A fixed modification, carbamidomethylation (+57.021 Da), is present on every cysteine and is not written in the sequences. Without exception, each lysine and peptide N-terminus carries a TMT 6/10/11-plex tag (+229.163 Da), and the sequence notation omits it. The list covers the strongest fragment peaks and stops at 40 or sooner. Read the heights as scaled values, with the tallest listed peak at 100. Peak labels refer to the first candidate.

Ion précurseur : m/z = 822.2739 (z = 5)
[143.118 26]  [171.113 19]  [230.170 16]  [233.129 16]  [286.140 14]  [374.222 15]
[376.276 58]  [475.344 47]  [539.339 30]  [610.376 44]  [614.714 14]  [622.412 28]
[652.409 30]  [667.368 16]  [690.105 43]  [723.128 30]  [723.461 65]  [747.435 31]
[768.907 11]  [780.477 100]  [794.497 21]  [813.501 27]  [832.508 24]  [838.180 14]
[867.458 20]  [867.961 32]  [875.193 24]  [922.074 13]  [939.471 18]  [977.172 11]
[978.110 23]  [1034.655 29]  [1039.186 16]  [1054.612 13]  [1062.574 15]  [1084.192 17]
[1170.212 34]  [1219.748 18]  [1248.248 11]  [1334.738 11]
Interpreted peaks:
y1	376.276
y2	475.344
y3	622.412
y4	723.461
y5	794.497
y7	1054.612
b10^3+	614.714
b11^2+	978.110
b11^3+	652.409
b12^2+	1034.655
b12^3+	690.105
b13^2+	1084.192
b13^3+	723.128
b15^2+	1170.212
b15^3+	780.477
b16^2+	1219.748
b16^3+	813.501
b17^2+	1248.248
b17^3+	832.508
b18^3+	875.193
tag ion	230.170
Top candidate: KNIILEEGKEILVGDVGQTVDDPYATFVK [99%]
Precursor mass error: +0.1 ppm | Share of listed intensity explained: 64% | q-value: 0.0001

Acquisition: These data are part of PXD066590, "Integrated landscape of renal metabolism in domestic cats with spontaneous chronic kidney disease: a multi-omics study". Organism of origin: Felis catus. The study profiles metabolic reprogramming in the kidneys of domestic cats with spontaneous chronic kidney disease, comparing healthy controls, early-stage (IRIS 1/2) and late-stage (IRIS 3/4) CKD. Renal cortex and medulla proteomes were measured with TMT 6-plex multiplexing, with pooled reference channels in every set, alongside serum metabolomics and tissue RNA-seq. The digestion used trypsin. Measured on Orbitrap Fusion Lumos.